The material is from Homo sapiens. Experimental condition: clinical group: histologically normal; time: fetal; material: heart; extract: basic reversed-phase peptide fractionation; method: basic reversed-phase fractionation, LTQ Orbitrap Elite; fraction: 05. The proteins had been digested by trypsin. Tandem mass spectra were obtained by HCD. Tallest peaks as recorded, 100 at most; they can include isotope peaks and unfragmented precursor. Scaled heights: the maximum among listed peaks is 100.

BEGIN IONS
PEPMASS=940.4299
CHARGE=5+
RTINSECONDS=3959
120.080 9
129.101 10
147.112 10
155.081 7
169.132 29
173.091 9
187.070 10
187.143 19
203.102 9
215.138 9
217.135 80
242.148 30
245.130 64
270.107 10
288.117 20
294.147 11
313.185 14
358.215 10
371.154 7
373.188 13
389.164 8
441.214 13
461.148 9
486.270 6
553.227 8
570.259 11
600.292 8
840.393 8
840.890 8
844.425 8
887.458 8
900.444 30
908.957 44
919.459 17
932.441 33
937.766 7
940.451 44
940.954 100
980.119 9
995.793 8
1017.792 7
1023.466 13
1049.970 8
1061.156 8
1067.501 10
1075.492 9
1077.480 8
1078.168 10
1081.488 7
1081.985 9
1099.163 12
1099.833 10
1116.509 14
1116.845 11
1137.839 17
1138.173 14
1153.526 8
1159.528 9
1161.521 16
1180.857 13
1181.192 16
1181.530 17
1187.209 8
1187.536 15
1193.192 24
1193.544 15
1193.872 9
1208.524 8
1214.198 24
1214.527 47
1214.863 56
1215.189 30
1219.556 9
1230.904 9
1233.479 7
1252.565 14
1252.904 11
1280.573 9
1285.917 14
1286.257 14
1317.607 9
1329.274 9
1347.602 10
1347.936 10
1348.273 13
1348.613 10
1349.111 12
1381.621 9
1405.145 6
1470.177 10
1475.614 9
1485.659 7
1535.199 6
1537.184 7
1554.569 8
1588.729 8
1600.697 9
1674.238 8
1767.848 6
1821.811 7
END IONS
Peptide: IMLQATGETITEDDIEELMKDGDKNNDGRIDYDEFLEFM(ox)K
Certainty: 0.90
Other possibilities: none close
Modifications: oxidation on M39
Elemental formula: C200H313N49O75S3
Calculated mass: 4697.1347 Da
Error: -4.6 ppm
Taxon: Homo sapiens
Measured neutral mass: 4697.113 Da
Order taken from the database: I1-M2, A5-T6, G7-E8, T9-I10, T11-D13, D14-E16, L18-D21, G22-D23, K24-L36
Peak labels:
* 120.080 = imm. F
* 129.101 = y1-H2O
* 147.112 = y1
* 217.135 = a2
* 245.130 = b2
* 270.107 = internal TGE-H2O
* 288.117 = internal TGE
* 294.147 = y2
* 313.185 = internal LQA
* 358.215 = b3
* 373.188 = internal MLQ
* 389.164 = internal TGET
* 441.214 = y3
* 461.148 = internal TEDD
* 486.270 = b4
* 553.227 = y4-NH3
* 570.259 = y4
* 844.425 = b8
* 980.119 = y24+++
* 1075.492 = y17++
* 1099.163 = y27+++
* 1161.521 = y19++
* 1214.198 = y30+++
* 1214.527 = y30+++ M+1
* 1214.863 = y30+++ M+2
* 1215.189 = y30+++ M+3
* 1347.602 = y34+++
* 1347.936 = y34+++ M+1
* 1348.273 = y34+++ M+2
* 1348.613 = y34+++ M+3
* 1405.145 = y23++